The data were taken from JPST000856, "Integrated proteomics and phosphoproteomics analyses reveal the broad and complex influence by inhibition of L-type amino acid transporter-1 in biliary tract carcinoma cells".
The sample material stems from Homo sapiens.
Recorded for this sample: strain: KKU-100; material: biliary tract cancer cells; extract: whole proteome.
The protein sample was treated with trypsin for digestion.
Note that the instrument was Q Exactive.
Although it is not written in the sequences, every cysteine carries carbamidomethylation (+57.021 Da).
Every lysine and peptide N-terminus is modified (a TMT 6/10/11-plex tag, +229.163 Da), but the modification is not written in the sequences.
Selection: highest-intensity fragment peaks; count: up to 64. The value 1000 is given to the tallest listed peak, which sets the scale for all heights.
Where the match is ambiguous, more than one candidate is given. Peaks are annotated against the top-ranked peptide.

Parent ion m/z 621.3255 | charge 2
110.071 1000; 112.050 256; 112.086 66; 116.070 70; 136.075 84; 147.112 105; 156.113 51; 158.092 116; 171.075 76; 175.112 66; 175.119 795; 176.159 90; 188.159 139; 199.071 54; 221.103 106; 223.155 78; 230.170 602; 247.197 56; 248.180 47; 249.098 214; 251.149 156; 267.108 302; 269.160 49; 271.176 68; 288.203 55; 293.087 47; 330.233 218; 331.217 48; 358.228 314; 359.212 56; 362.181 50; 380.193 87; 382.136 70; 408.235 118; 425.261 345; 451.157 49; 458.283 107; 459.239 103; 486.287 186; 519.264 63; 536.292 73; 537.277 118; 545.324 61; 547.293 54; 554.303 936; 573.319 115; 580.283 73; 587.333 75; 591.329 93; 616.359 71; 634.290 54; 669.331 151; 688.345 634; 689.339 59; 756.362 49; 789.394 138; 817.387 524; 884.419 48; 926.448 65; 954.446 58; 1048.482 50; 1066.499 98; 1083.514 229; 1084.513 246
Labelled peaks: 110.071: imm(H), 112.086: imm(R-NH3), 158.092: y1-NH3, 175.119: y1, 223.155: internal HL-CO, 230.170: cleaved tag, 249.098: internal EH-H2O, 251.149: internal HL, 267.108: internal EH, 271.176: y2-NH3, 288.203: y2, 330.233: a1, 358.228: b1, 362.181: internal EHL-H2O, 380.193: internal EHL, 382.136: internal N(deam)EH, 408.235: y3-NH3, 425.261: y3, 486.287: b2, 536.292: y4-H2O, 537.277: y4-NH3, 545.324: a3, 554.303: y4, 573.319: b3, 669.331: y5, 688.345: b4, 756.362: y6, 789.394: a5, 817.387: b5, 884.419: y7, 926.448: a6, 954.446: b6
Interpretation: QQSN(deam)EHLR (prob. 0.99)
Modifications: deamidation on N4; Elemental formula: C48[13C]4H85N16[15N]O18; Mass error: +0.1 ppm; Bond coverage: 7 of 7; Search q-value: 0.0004; Protein's organism: Homo sapiens; Order taken from the database: none